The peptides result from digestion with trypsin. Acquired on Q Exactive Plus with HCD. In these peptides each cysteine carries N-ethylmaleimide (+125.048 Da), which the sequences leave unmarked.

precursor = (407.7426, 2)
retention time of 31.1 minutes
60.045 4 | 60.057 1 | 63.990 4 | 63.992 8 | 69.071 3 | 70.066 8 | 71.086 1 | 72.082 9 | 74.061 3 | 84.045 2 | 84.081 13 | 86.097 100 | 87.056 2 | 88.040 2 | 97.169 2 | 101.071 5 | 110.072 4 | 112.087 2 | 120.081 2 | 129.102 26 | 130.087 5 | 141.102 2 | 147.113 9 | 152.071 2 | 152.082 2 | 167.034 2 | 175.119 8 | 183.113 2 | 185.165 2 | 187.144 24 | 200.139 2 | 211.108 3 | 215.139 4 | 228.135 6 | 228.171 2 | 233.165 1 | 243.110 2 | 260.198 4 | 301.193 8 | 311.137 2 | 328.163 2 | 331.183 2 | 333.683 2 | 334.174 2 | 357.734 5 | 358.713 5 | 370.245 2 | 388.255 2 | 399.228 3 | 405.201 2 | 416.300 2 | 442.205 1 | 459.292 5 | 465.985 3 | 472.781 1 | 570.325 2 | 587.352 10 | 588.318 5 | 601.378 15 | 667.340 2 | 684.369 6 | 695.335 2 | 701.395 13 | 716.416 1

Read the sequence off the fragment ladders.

Neutral precursor mass: 813.471 Da, from m/z 407.7426 at charge 2+.

y series | from C-terminus | start H2O + H+ (19.018):
y1 147.113: +128.095 = K
y2 260.198: +113.085 = L/I
y3 388.255: +128.057 = Q
y4 459.292: +71.037 = A
y5 587.352: +128.060 = Q
y6 701.395: +114.043 = N
MH+ minus the last y ion: 113.08 = L/I

The matched sequence, INQAQLK, has a theoretical mass of 813.471 Da. The ladders do not distinguish L from I.

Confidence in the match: 99%
Marked peaks: 86.10 -> imm. L/I; 129.10 -> y1-H2O; 84.08 -> imm. K-NH3; 701.40 -> y6; 587.35 -> y5; 147.11 -> y1; 228.14 -> b2; 684.37 -> y6-NH3; 101.07 -> imm. Q; 459.29 -> y4; 130.09 -> y1-NH3; 260.20 -> y2; 211.11 -> b2-NH3; 399.23 -> p-NH3^2; 570.33 -> y5-NH3; 200.14 -> a2; 328.16 -> QAQ internal; 243.11 -> NQ internal; 84.05 -> imm. Q-NH3; 87.06 -> imm. N; 370.25 -> y3-H2O; 388.26 -> y3; 442.21 -> NQAQ internal